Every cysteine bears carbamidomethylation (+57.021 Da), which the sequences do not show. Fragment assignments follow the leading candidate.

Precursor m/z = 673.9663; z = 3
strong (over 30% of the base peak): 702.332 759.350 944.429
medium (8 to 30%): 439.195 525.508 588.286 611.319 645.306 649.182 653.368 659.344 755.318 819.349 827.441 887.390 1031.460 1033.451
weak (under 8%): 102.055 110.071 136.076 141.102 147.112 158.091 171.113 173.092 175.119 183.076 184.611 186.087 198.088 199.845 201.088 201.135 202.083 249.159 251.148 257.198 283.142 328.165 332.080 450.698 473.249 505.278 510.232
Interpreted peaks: 175.119 = y1 +R; 588.286 = y7; 645.306 = y8 +G; 702.332 = y9 +G; 759.350 = y10 +G; 944.429 = y13 +GGA; 1031.460 = y14 +S; 201.088 = b2 +EA; 158.091 = y1-NH3; 183.076 = b2-H2O; 439.195 = b5-H2O; 510.232 = b6-H2O; 102.055 = a1; 173.092 = a2; 186.087 = internal-AN; 202.083 = internal-SGG; 328.165 = internal-AANA
Best hit: EAANAAMSTAASGGAGGGGGGGANR - 0.90
PTMs: none | Chemical formula: C76H126N30O33S | Monoisotopic mass: 2018.8824 Da | Mass error: -2.6 ppm | Matched intensity: 58% | Order taken from the database: E1-A2, A3-A11, G13-A15, G19-N24

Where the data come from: The sample comes from Chlamydomonas reinhardtii. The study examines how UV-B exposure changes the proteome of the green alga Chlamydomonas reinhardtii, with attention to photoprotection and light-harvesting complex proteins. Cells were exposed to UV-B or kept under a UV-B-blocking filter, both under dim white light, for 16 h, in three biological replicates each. Recorded for this sample: material: cells, membrane-enriched pellet; treatment: UV-B; time: 16 h; medium: High Salt Medium. Enzymatic digestion was performed using trypsin. Tandem mass spectra were obtained on Q Exactive HF.